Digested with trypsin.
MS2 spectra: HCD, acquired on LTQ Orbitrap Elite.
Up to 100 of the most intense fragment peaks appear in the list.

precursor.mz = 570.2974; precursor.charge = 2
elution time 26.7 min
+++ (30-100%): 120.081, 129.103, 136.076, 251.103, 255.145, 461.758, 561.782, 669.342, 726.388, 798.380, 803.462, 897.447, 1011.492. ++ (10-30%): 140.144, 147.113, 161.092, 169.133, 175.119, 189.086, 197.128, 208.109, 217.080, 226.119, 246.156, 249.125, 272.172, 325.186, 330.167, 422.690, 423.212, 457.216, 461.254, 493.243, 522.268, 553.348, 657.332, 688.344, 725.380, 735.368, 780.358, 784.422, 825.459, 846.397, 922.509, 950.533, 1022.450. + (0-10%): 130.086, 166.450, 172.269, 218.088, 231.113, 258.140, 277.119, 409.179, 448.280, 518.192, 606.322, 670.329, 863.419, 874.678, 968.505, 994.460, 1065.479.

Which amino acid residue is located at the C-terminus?
The residue is arginine (R).

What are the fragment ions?
175.12 [y1 +R] | 246.16 [y2 +A] | 522.27 [y4 +FE] | 669.34 [y5 +F] | 798.38 [y6 +E] | 897.45 [y7 +V] | 1011.49 [y8 +N] | 994.46 [y8-NH3] | 226.12 [b2-NH3] | 325.19 [b3-NH3] | 561.78 [p-NH3²⁺] | 120.08 [imm. F]

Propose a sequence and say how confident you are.
KNVEFFEAR
Reliability: almost certain, 99%
Alternative assignments: n/a

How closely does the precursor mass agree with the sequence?
Compared with the calculated m/z (570.2958), the error amounts to +2.8 ppm.

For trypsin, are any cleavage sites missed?
It contains 1, located after K1.

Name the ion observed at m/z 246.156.
m/z 246.156: y2, the last 2 residues (AR), charge 1+.

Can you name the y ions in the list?
y1, y2, y4, y5, y6, y7 and y8.